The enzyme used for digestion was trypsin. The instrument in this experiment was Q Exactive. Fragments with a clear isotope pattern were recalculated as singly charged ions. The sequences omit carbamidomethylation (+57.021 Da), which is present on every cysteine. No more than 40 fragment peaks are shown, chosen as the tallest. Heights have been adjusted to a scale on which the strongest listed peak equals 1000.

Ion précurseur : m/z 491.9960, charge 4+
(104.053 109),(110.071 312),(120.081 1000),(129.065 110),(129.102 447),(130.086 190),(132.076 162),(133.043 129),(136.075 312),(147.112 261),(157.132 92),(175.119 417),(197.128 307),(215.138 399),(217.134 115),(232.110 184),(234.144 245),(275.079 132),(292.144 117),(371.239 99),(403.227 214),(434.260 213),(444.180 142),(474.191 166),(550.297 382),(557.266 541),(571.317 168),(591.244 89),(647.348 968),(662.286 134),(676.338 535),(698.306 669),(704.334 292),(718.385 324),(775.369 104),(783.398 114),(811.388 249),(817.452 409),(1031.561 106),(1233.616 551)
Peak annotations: 147.112 y1, 234.144 y2, 434.260 y4, 571.317 y5, 718.385 y6, 817.452 y7, 557.266 b5, 704.334 b6, 775.369 b7, 129.102 y1-H2O, 130.086 y1-NH3, 676.338 a6, 444.180 int. GRDD, 110.071 imm(H), 120.081 imm(F), 133.043 imm(C(cam))
Leading candidate: LGRDDFANCVVFHSLSK
Estimated probability: 99%
Alternatives: -
PTMs: only the fixed ones; Molecular formula: C86H133N25O26S; Calculated monoisotopic mass: 1963.9574 Da; Explained intensity: 46%; Backbone bonds with an ion: 9 of 16; Observed mass: 1963.955 Da